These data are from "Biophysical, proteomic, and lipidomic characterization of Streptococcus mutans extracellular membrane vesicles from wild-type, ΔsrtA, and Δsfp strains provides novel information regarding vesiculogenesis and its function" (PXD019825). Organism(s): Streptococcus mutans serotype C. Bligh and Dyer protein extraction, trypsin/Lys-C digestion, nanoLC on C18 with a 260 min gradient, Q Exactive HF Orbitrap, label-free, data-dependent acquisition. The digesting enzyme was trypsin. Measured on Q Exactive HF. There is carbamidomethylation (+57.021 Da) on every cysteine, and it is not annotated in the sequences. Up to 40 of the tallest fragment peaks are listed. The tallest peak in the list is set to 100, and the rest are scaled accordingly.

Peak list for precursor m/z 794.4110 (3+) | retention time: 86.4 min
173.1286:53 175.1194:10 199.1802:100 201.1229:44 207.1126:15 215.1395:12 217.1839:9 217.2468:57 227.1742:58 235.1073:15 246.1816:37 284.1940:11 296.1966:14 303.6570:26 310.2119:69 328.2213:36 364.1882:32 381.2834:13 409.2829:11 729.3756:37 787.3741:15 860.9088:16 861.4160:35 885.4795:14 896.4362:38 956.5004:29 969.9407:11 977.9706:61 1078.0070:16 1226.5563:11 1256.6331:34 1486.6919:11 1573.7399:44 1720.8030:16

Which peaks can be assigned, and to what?
y2 at 246.1816 | y6 at 729.3756 | y7 at 885.4795 | y8 at 956.5004 | y10 at 1256.6331 | y12 at 1486.6919 | y13 at 1573.7399 | y13(2+) at 787.3741 | y14 at 1720.8030 | y14(2+) at 860.9088 | y15(2+) at 896.4362 | y16(2+) at 977.9706 | y18(2+) at 1078.0070 | b2 at 227.1742 | b3 at 328.2213 | b3-H2O at 310.2119 | b4-H2O at 409.2829 | a2 at 199.1802 | int(TV-CO) at 173.1286 | int(TV) at 201.1229 | int(YA-CO) at 207.1126 | int(LT) at 215.1395 | int(YA) at 235.1073

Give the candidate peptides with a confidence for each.
#1 ILTVYAFSTENWARPQEEVK 0.99

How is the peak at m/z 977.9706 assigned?
The ion y16(2+) accounts for m/z 977.9706: the last 16 residues (YAFSTENWARPQEEVK), charge 2+.